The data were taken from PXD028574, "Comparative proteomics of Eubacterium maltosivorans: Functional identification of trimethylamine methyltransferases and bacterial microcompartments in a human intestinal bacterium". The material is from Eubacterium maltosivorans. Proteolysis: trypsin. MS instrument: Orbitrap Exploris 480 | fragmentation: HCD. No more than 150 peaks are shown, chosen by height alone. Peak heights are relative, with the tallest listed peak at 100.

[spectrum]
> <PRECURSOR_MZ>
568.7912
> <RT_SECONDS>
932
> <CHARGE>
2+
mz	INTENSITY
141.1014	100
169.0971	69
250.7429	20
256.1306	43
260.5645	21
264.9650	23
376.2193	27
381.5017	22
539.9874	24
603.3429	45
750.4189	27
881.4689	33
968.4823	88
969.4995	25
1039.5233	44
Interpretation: PASMFVQTAGK
Confidence: 99%
Mods: none | Monoisotopic mass: 1135.5696 Da | Matched intensity: 78% | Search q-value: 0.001 | Neutral mass: 1135.568 Da
Peak annotations: 376.2193 (y4); 603.3429 (y6); 750.4189 (y7); 881.4689 (y8); 968.4823 (y9); 1039.5233 (y10); 169.0971 (b2); 256.1306 (b3); 141.1014 (a2)